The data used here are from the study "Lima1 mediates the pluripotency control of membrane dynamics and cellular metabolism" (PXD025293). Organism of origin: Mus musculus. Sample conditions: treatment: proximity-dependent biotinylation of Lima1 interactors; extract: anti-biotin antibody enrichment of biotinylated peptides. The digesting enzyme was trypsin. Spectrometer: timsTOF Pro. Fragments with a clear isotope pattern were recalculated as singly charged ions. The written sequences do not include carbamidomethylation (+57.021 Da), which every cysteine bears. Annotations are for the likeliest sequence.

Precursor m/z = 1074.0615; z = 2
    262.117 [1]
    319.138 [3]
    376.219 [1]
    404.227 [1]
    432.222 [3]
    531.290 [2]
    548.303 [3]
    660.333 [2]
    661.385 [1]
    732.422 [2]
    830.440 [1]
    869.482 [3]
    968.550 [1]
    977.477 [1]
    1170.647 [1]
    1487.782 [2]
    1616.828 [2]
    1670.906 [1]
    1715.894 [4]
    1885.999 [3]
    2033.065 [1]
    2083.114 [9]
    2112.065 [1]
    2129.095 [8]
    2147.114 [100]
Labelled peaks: 262.117 -> b2 | 319.138 -> b3 | 376.219 -> y3 | 404.227 -> a4 | 432.222 -> b4 | 531.290 -> b5 | 548.303 -> y5 | 660.333 -> b6 | 661.385 -> y6 | 732.422 -> y7 | 830.440 -> b8 | 869.482 -> y8 | 968.550 -> y9 | 977.477 -> b9 | 1170.647 -> y11 | 1487.782 -> y14 | 1616.828 -> y15 | 1715.894 -> y16 | 1885.999 -> y18 | 2033.065 -> y19 | 2147.114 -> p
Best hit: NFGIVEGLM[+15.9949]TTVHAITATQK (near certain)
Modified residues: oxidation on M9
Theoretical neutral mass: 2146.1092 Da
Error: -0.4 ppm
Matched intensity: 88%
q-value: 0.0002
Neutral mass: 2146.108 Da
Termini: one end was not made by the enzyme